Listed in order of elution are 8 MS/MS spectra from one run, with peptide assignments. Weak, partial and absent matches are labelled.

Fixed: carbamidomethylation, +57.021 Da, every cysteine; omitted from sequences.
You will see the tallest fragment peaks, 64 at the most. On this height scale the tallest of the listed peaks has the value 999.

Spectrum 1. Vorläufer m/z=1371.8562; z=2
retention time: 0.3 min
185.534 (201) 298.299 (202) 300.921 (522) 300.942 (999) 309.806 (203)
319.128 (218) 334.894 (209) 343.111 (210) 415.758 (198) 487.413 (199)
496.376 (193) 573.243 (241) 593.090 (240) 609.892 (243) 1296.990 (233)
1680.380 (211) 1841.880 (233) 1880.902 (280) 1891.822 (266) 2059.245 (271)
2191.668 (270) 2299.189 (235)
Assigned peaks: no assignments
Leading candidate: unassigned
Observed mass: 2741.698 Da

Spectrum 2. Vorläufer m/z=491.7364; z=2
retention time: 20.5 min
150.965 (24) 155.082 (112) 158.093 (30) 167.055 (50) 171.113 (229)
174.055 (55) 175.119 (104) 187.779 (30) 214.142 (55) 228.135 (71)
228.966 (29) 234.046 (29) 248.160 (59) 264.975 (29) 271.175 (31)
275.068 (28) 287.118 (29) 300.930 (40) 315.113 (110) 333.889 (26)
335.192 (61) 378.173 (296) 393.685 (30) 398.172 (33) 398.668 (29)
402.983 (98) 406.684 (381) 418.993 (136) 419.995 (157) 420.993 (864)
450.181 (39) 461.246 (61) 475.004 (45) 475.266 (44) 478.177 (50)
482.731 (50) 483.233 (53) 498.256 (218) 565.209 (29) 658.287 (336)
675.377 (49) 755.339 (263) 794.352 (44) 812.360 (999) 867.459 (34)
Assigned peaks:
812.36: y7
406.68: y7(2+)
658.29: y5
378.17: y6(2+)
755.34: y6
171.11: b2
498.26: y4
155.08: internal GP
315.11: internal GPC
228.14: b3
335.19: y3
248.16: y2
483.23: prec-H2O(2+) isotope
482.73: prec-H2O(2+)
478.18: internal GPCY
794.35: y7-H2O
398.17: y7-NH3(2+)
Leading candidate: GIGPCYSTK
Chance of being right: 95%
Alternatives: n/a
Mods: only the fixed ones | Formula: C42H67N11O14S | Precursor error: -0.7 ppm | Observed mass: 981.458 Da

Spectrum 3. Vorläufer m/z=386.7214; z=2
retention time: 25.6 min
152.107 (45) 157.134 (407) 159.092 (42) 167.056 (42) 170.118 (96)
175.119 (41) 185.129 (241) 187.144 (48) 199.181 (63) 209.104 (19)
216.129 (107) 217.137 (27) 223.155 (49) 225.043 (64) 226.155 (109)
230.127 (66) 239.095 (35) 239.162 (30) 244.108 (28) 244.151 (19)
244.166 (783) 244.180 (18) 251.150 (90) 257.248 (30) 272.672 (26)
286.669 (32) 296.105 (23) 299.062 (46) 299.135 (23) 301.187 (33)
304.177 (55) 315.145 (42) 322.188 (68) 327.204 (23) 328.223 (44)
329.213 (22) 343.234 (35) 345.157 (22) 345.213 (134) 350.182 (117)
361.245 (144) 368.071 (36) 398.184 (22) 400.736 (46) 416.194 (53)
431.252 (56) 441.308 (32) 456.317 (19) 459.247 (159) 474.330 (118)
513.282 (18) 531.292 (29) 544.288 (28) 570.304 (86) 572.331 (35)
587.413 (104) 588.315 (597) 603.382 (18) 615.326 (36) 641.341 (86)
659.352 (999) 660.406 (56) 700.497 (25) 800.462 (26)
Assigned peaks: no assignments
Leading candidate: not identified
Observed mass: 771.428 Da

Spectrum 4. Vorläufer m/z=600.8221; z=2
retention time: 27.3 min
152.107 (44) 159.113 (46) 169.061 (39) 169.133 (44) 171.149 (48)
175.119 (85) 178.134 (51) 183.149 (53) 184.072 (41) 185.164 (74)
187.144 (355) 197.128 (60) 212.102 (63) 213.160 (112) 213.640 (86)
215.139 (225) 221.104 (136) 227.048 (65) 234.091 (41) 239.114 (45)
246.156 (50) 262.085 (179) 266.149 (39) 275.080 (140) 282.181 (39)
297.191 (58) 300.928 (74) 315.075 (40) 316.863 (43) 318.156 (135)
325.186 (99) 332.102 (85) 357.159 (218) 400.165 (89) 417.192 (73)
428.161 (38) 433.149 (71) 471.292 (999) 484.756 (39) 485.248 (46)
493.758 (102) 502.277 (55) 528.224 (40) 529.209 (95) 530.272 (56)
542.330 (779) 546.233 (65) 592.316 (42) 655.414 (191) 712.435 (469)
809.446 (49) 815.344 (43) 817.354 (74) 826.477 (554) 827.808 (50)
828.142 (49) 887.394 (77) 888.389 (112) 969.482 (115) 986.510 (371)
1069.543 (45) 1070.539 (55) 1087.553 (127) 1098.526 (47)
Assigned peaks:
471.29: y5
542.33: y6
826.48: y9
712.44: y8
986.51: y10
187.14: a2
215.14: b2
357.16: b3-H2O
655.41: y7
262.09: internal TC
275.08: internal CN
1087.55: y11
969.48: y10-NH3
493.76: y10(2+)
325.19: internal PGGI
529.21: b5-NH3
332.10: internal CNG
433.15: internal TCNG
546.23: b5
212.10: internal PGG
197.13: b2-H2O
1070.54: y11-NH3
809.45: y9-NH3
485.25: y10-NH3(2+)
1069.54: y11-H2O
592.32: prec-NH3(2+)
234.09: internal TC-CO
528.22: b5-H2O
282.18: internal IAP
Leading candidate: ITCNGIAPGGIK
Chance of being right: 98%
Alternatives: n/a
Mods: only the fixed ones | Formula: C51H89N15O16S | Precursor error: -3.0 ppm | Observed mass: 1199.630 Da

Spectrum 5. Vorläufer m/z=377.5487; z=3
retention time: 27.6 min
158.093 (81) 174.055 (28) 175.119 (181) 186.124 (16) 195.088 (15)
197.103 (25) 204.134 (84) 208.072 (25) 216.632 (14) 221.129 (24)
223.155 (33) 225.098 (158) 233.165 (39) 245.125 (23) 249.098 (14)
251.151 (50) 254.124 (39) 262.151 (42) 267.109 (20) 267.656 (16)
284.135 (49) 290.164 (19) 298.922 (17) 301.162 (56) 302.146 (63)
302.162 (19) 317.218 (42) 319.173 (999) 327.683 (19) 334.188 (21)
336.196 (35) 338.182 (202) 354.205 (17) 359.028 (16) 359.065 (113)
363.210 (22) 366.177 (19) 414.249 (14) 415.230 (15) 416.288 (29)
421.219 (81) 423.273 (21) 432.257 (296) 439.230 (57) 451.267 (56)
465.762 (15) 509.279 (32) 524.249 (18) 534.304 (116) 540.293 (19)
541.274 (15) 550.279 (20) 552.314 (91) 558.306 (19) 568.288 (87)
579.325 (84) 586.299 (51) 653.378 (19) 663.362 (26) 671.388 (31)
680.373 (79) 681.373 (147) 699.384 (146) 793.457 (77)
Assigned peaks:
319.17: y3
432.26: y4
338.18: b3
175.12: y1
225.10: internal SH
681.37: b6-H2O
699.38: b6
534.30: b5-H2O
552.31: b5
579.33: y5
158.09: y1-NH3
680.37: y6
793.46: y7
302.15: y3-NH3
439.23: internal SHIT
301.16: y3-H2O
451.27: b4
251.15: internal HI
262.15: y2
223.16: internal HI-CO
509.28: y9(2+)
671.39: a6
197.10: internal SH-CO
245.13: y2-NH3
423.27: a4
290.16: y5(2+)
267.66: b5-H2O(2+)
465.76: y8(2+)
415.23: y4-NH3
414.25: y4-H2O
216.63: y4(2+)
Leading candidate: ISHITFIGSR
Chance of being right: 90%
Alternatives: n/a
Mods: none | Formula: C51H83N15O14 | Precursor error: -0.1 ppm | Observed mass: 1129.624 Da

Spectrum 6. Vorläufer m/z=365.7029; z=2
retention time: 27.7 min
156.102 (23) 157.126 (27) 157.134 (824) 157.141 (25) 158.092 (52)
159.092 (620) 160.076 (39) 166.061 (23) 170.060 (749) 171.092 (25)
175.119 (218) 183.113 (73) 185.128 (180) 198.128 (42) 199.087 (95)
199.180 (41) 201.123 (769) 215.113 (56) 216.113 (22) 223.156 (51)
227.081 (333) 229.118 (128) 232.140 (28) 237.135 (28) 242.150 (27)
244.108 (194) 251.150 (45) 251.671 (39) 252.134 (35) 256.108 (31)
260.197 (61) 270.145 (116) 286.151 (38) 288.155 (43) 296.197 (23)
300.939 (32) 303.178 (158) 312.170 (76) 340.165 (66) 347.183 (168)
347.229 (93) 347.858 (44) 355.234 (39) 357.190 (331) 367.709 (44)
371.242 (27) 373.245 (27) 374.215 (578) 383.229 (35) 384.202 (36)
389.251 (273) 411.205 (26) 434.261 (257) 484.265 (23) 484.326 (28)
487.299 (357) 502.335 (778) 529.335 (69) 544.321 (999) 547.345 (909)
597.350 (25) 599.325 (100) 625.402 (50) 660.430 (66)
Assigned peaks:
544.32: y6
159.09: imm(W)
374.22: y4
487.30: y5
357.19: b3
175.12: y1
244.11: b2
303.18: y3
215.11: y2-NH3
158.09: y1-NH3
286.15: y3-NH3
232.14: y2
242.15: internal GLA
216.11: a2
Leading candidate: WGLAAGR
Chance of being right: 99%
Alternatives: n/a
Mods: none | Formula: C33H51N11O8 | Precursor error: -1.3 ppm | Observed mass: 729.391 Da

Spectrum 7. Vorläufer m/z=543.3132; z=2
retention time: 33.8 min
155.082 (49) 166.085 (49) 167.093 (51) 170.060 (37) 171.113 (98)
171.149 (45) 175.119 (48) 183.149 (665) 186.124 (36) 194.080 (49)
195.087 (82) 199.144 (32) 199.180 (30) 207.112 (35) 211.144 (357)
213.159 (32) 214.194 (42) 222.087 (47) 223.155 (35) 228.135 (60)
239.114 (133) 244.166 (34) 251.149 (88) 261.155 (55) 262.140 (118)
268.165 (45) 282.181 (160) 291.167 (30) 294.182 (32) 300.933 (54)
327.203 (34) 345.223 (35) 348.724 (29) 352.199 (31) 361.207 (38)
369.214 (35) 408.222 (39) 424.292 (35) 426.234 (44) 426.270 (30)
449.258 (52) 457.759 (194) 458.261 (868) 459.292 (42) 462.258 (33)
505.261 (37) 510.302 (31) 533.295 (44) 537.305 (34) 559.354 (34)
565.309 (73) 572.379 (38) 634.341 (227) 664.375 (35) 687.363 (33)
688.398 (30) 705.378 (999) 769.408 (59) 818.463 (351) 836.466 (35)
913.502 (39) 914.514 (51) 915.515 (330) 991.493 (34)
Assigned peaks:
705.38: y7
458.26: y9(2+)
183.15: internal IP-CO
211.14: internal IP
818.46: y8
915.52: y9
634.34: y6
282.18: internal PLA
262.14: y2
171.11: b2
449.26: y9-H2O(2+)
268.17: b3
533.30: y5
361.21: y3
687.36: y7-H2O
462.26: y4
Leading candidate: GIPLATATVDK
Chance of being right: 99%
Alternatives: n/a
Mods: none | Formula: C48H84N12O16 | Precursor error: -0.9 ppm | Observed mass: 1084.612 Da

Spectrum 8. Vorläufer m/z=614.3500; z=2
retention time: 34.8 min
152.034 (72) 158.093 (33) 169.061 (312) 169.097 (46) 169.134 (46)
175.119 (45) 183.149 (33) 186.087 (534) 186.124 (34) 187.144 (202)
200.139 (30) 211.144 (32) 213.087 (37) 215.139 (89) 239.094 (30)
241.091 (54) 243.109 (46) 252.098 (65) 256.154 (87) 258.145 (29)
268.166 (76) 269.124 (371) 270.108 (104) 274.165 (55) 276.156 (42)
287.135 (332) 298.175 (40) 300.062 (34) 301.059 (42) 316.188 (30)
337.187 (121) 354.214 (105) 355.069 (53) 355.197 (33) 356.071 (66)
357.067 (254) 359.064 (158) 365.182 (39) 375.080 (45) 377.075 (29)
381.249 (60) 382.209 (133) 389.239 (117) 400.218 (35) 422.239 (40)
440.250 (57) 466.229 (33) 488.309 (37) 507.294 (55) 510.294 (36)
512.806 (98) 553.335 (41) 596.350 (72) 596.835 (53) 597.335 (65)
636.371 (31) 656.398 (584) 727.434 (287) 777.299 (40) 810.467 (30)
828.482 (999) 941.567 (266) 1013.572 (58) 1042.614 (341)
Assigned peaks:
828.48: y8
656.40: y6
186.09: b2
269.12: b3-H2O
1042.61: y10
287.14: b3
169.06: b2-NH3
727.43: y7
941.57: y9
187.14: internal TI-CO
382.21: b4-H2O
389.24: y3
270.11: b3-NH3
512.81: y10-H2O(2+)
215.14: internal TI
268.17: internal PAV
381.25: internal PAVL
169.10: internal AP
276.16: y2
298.18: internal TIT-H2O
488.31: y4
510.29: internal PAVLE
400.22: b4
158.09: a2
316.19: internal TIT
810.47: y8-H2O
258.15: y2-H2O
Leading candidate: GQTITAPAVLEK
Chance of being right: 99%
Alternatives: n/a
Mods: none | Formula: C54H94N14O18 | Precursor error: -1.3 ppm | Observed mass: 1226.685 Da

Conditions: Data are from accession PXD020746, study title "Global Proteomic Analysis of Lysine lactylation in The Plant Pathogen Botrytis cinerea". The sample: organism: Botrytis cinerea; strain: B05.10; material: mycelium; genotype: wild type; medium: YEPD; extract: anti-lactyllysine enriched tryptic peptides. Digestion of the proteins employed trypsin. Instrument and fragmentation method: Q Exactive HF, HCD.